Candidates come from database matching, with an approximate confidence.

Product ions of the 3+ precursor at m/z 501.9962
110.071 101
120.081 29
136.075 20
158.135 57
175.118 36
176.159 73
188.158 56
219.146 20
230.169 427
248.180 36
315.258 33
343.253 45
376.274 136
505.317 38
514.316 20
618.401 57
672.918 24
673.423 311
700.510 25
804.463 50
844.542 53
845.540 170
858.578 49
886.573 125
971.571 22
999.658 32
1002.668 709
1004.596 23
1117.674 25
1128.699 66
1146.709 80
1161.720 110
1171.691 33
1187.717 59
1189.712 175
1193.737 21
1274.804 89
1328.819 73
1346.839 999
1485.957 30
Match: (+229.16)-IK(+229.16)GEIEK(+229.16) [medium]; or (+229.16)-LK(+229.16)GELEK(+229.16) [very low]
Measured neutral mass: 1502.967 Da
Peak annotations for the leading candidate: 230.169 [intact tag] | 376.274 [y_1] | 886.573 [b_4] | 1161.720 [y_6] | 1128.699 [b_6] | 618.401 [y_3] | 804.463 [y_5] | 858.578 [a_4] | 343.253 [b_1] | 505.317 [y_2] | 315.258 [a_1] | 999.658 [b_5] | 700.510 [b_2]

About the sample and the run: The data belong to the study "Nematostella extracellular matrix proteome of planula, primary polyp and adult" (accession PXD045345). The specimen is from Nematostella vectensis. The sample: material: decellularized mesoglea (extracellular matrix). Protease used: trypsin. The experiment used Q Exactive as its mass spectrometer.